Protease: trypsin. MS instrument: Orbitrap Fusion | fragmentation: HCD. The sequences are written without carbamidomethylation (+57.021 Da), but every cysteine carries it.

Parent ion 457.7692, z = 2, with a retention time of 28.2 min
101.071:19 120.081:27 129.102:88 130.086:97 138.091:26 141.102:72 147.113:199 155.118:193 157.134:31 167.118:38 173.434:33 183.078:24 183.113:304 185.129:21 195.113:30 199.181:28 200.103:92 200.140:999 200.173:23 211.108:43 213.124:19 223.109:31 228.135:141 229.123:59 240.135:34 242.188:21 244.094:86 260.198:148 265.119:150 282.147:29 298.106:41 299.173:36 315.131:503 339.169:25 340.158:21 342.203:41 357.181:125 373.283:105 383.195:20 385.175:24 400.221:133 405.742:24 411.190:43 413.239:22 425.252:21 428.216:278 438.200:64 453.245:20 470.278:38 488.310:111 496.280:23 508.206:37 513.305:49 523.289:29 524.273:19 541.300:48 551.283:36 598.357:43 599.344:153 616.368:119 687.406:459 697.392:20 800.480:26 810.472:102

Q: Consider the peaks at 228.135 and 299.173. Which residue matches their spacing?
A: Between the peaks lies a gap of 71.038, matching alanine (A), for which the residue mass is 71.037.

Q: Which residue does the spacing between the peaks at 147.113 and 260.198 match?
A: The gap amounts to 113.085; the matching residue is leucine or isoleucine (L/I) at residue mass 113.084.

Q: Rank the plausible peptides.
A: NLAQDLIK (99%)

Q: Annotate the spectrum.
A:
mz,ion
200.140,a_2
315.131,internal-AQD
687.406,y_6
428.216,internal-LAQD
147.113,y_1
599.344,y_5-17
260.198,y_2
228.135,b_2
357.181,internal-QDL
616.368,y_5
488.310,y_4
373.283,y_3
130.086,y_1-17
200.103,internal-AQ
129.102,y_1-18
244.094,internal-QD
211.108,b_2-17
598.357,y_5-18
342.203,internal-DLI
299.173,b_3
157.134,internal-LA-28
282.147,b_3-17
185.129,internal-LA
242.188,y_2-18
101.071,immonium Q

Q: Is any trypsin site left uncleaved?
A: Missed cleavages: none.

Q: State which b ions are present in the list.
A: b2 and b3.

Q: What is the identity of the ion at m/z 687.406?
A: m/z: 687.406 | Ion: y_6 | Description: the last 6 residues (AQDLIK), charge 1+